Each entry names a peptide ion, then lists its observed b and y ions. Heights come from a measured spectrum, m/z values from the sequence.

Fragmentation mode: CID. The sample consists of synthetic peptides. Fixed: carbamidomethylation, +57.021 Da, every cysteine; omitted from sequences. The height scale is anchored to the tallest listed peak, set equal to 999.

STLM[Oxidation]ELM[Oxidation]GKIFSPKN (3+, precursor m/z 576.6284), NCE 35
189.087	38	b2
261.156	38	y2
358.208	58	y3
445.241	192	y4
449.206	58	b4
512.246	77	b9 2+
519.276	192	y9 2+
568.788	77	b10 2+
592.309	173	y5
640.339	269	y11 2+
642.322	58	b11 2+
685.838	38	b12 2+
691.333	58	b6
705.393	192	y6
713.857	980	y12 2+
734.365	38	b13 2+
770.399	999	y13 2+
798.412	154	b14 2+
820.923	38	y14 2+
838.369	115	b7
1023.485	38	b9

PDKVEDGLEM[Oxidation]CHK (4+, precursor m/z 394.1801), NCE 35
142.589	10	y2 2+
147.113	30	y1
213.087	20	b2
222.605	20	y3 2+
284.172	20	y2
285.150	20	b5 2+
296.123	70	y4 2+
297.467	20	y7 3+
335.809	10	y8 3+
341.182	30	b3
342.664	60	b6 2+
360.644	20	y5 2+
371.174	70	b7 2+
378.823	999	y9 3+
417.186	20	y6 2+
427.716	50	b8 2+
440.250	20	b4
444.202	50	y3
445.697	120	y7 2+
454.544	60	y11 3+
476.536	60	b12 3+
492.238	40	b9 2+
492.887	260	y12 3+
503.210	60	y8 2+
567.731	30	y9 2+
569.293	20	b5
591.238	20	y4
617.266	60	y10 2+
720.280	20	y5

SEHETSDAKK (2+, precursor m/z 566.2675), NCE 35
217.082	20	b2
275.208	30	y2
336.135	50	b6 2+
346.245	140	y3
354.141	90	b3
458.230	549	y8 2+
461.272	70	y4
483.183	110	b4
522.751	70	y9 2+
548.304	999	y5
584.231	190	b5
649.352	190	y6
778.394	180	y7
786.290	180	b7
857.327	110	b8
915.453	50	y8
985.422	120	b9